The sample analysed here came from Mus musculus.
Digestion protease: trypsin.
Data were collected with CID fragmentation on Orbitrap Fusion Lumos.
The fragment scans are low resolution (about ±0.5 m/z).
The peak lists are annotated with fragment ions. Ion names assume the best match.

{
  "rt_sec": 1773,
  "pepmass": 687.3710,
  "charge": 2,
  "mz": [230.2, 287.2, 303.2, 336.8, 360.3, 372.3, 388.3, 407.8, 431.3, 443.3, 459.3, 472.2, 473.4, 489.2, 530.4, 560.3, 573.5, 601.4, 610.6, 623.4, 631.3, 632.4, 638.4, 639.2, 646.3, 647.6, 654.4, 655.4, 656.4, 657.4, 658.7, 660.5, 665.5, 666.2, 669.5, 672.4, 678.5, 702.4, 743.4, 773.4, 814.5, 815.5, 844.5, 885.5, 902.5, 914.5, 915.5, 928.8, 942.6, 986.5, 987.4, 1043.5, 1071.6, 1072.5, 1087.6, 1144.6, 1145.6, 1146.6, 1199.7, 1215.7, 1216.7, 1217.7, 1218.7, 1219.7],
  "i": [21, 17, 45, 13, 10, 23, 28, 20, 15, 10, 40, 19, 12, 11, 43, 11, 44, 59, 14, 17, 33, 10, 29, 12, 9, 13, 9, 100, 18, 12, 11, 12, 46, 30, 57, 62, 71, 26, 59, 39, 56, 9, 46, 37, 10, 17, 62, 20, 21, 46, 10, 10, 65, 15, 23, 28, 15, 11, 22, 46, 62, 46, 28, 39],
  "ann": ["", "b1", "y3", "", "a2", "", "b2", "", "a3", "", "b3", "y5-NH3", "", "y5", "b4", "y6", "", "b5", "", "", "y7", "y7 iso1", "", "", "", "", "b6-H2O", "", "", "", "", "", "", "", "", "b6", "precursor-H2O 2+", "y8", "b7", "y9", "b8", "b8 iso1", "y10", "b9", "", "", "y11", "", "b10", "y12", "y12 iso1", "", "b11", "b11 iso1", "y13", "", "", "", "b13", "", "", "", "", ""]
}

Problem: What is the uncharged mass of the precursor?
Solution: With 1.00728 as the proton mass, (m/z − 1.00728) × 2 = 1372.727 Da.

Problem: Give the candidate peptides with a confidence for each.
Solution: [+229.1629]-GTAAAAAAAGEGAR
Est. probability: 0.99

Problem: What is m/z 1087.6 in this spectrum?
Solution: m/z 1087.6 is assigned as y13, that is, the last 13 residues (TAAAAAAAGEGAR), charge 1+.

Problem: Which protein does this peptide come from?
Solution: Magnesium transporter NIPA1 (Nipa1, Q8BHK1), residues 2 to 15.

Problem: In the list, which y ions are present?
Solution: y3, y5, y6, y7, y8, y9, y10, y11, y12 and y13.

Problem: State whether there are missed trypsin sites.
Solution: Missed sites: 0.